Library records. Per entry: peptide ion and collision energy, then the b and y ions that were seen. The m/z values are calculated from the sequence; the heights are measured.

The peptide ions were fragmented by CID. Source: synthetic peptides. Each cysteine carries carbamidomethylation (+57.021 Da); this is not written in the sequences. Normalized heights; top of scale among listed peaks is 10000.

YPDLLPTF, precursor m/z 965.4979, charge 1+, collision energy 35
(364.187 1300) "y3"
(376.150 900) "b3"
(477.271 800) "y4"
(489.234 1200) "b4"
(602.318 10000) "b5"
(699.371 100) "b6"
(800.419 1400) "b7"
(802.435 200) "y7"

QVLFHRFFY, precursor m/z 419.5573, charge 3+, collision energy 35
(182.081 2856) "y1"
(458.727 10000) "y6^2"
(515.269 8569) "y7^2"
(538.295 1428) "b8^2"

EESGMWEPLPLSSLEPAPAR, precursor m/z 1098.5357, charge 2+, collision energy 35
(343.209 200) "y3"
(511.299 2600) "y5"
(534.186 200) "b5"
(640.341 900) "y6"
(674.385 300) "y13^2"
(720.266 600) "b6"
(753.425 300) "y7"
(831.946 900) "y15^2"
(840.457 800) "y8"
(849.308 1801) "b7"
(925.977 200) "y17^2"
(927.489 1300) "y9"
(969.493 300) "y18^2"
(1040.573 100) "y10"
(1059.445 1801) "b9"
(1137.626 5698) "y11"
(1250.710 300) "y12"
(1269.582 500) "b11"
(1347.763 10000) "y13"
(1356.614 300) "b12"
(1443.646 100) "b13"
(1476.806 2700) "y14"
(1556.730 400) "b14"
(1662.885 900) "y15"
(1685.773 1400) "b15"
(1853.863 400) "b17"

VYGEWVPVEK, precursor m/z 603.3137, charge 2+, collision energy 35
(263.139 3201) "b2"
(276.155 200) "y2"
(286.176 200) "y5^2"
(320.160 600) "b3"
(449.203 2300) "b4"
(472.277 7798) "y4"
(553.779 1400) "y9^2"
(571.345 3799) "y5"
(635.282 2300) "b5"
(734.351 4099) "b6"
(757.424 5000) "y6"
(886.467 800) "y7"
(930.472 300) "b8"
(943.488 10000) "y8"
(1059.515 500) "b9"
(1106.552 500) "y9"

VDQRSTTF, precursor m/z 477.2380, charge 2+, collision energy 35
(166.086 5498) "y1"
(215.103 2100) "b2"
(267.134 4500) "y2"
(343.161 800) "b3"
(344.175 200) "b6^2"
(368.182 1500) "y3"
(370.190 1300) "y6^2"
(394.698 2500) "b7^2"
(427.704 900) "y7^2"
(455.214 1801) "y4"
(499.262 1899) "b4"
(586.294 900) "b5"
(611.315 1801) "y5"
(687.342 5698) "b6"
(739.373 4900) "y6"
(788.390 10000) "b7"
(854.400 2000) "y7"

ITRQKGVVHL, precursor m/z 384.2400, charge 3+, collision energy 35
(132.102 300) "y1"
(215.139 200) "b2"
(269.161 500) "y2"
(314.200 900) "b5^2"
(326.711 200) "y6^2"
(342.711 300) "b6^2"
(368.229 500) "y3"
(371.240 200) "b3"
(441.780 900) "b8^2"
(467.298 300) "y4"
(468.791 1200) "y8^2"
(499.299 300) "b4"
(510.309 10000) "b9^2"
(519.314 3799) "y9^2"
(524.319 2400) "y5"
(627.394 100) "b5"

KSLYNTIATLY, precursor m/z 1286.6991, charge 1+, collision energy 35
(492.282 200) "b4"
(606.325 300) "b5"
(707.372 400) "b6"
(820.456 2200) "b7"
(891.493 2200) "b8"
(992.541 2400) "b9"
(1105.625 10000) "b10"